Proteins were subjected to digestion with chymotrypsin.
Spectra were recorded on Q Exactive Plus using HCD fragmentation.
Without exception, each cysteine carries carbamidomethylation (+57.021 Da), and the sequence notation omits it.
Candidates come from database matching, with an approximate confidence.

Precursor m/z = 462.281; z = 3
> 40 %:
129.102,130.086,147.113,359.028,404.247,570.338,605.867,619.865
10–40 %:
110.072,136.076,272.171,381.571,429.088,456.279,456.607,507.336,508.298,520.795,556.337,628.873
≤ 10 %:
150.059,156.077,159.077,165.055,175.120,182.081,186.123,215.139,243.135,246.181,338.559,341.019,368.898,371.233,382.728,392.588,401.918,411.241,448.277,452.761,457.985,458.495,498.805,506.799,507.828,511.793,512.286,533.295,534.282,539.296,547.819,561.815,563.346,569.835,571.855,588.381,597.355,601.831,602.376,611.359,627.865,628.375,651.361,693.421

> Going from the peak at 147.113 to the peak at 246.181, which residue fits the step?
Difference 99.068, in line with valine (V) (residue mass 99.068).

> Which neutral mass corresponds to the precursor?
From (m/z − 1.00728) × 3 we get 1383.821 Da.

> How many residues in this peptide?
Residues: 11.

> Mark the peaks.
129.10: y1-H2O+, 130.09: y1-NH3+, 147.11: y1+, 215.14: a2+, 243.14: b2+, 246.18: y2+, 338.56: y8+++, 381.57: y9+++, 456.28: b7++, 456.61: precursor-NH3+++, 507.34: y8++, 511.79: b8-H2O++, 512.29: b8-NH3++, 520.80: b8++, 561.82: b9-NH3++, 563.35: y9-NH3++, 570.34: b9++, 571.86: y9++, 602.38: y5+, 611.36: b10-NH3++, 619.87: b10++, 627.87: y10-NH3++

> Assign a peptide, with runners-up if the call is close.
- LEERRVKEVVK [high]